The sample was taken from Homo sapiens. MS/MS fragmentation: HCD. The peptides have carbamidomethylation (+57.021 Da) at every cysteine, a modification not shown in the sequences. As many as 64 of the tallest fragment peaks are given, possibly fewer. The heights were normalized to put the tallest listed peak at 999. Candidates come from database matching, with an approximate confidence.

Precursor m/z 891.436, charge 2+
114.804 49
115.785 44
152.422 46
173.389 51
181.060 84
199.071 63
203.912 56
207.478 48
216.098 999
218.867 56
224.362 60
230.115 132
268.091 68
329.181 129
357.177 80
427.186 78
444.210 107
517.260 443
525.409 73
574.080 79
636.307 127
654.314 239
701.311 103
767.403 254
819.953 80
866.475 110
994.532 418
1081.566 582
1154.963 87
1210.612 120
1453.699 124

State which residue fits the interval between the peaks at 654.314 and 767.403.
A difference of 113.089 is observed; it matches leucine or isoleucine (L/I), residue mass 113.084.

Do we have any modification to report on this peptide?
No reportable modification.

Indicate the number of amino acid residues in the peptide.
17 amino acid residues.

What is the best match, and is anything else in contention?
SQLDQESGAVIHPATQT (0.99)

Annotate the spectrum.
b2-NH3 199.071 | b2 216.098 | y2-H2O 230.115 | b3 329.181 | internal-QLD 357.177 | b4-NH3 427.186 | b4 444.210 | y5 517.260 | y6-H2O 636.307 | y6 654.314 | b6 701.311 | y7 767.403 | y8 866.475 | y10 994.532 | y11 1081.566 | y12 1210.612 | y14 1453.699

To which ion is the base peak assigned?
Peak at m/z 216.098, assigned b2: the first 2 residues (SQ), charge 1+.

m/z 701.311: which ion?
m/z 701.311 corresponds to b6, i.e. the first 6 residues (SQLDQE), charge 1+.

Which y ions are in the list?
y5, y6, y7, y8, y10, y11, y12 and y14.